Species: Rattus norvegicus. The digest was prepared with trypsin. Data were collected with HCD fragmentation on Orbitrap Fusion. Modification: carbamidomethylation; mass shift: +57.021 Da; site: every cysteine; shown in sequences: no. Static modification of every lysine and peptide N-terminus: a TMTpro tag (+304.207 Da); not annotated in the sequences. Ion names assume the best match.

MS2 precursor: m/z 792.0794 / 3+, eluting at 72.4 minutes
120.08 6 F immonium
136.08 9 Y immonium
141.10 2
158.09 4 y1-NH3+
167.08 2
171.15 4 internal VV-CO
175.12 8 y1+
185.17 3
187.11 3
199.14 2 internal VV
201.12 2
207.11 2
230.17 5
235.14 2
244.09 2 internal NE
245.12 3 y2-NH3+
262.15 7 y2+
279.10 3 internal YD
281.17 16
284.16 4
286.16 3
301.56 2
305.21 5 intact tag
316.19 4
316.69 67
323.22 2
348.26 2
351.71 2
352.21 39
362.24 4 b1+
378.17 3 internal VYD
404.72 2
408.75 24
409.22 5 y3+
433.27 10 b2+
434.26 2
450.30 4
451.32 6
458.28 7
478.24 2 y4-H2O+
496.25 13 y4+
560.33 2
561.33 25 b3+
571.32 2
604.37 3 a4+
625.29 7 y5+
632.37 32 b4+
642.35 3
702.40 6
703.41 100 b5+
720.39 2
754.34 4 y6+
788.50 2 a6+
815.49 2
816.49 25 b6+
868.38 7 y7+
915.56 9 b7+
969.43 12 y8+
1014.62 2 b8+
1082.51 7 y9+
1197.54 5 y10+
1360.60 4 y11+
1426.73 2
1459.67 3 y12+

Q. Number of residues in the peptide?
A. 19 residues in total.

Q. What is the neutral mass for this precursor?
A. The value is 2373.216 Da, the product of (m/z − 1.00728) and 3.

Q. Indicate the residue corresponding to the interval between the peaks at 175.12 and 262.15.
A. The difference is 87.03, which corresponds to serine (S), residue mass 87.03.

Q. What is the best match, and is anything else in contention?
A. GAQAAIVVYDITNEESFSR (confidence 99%)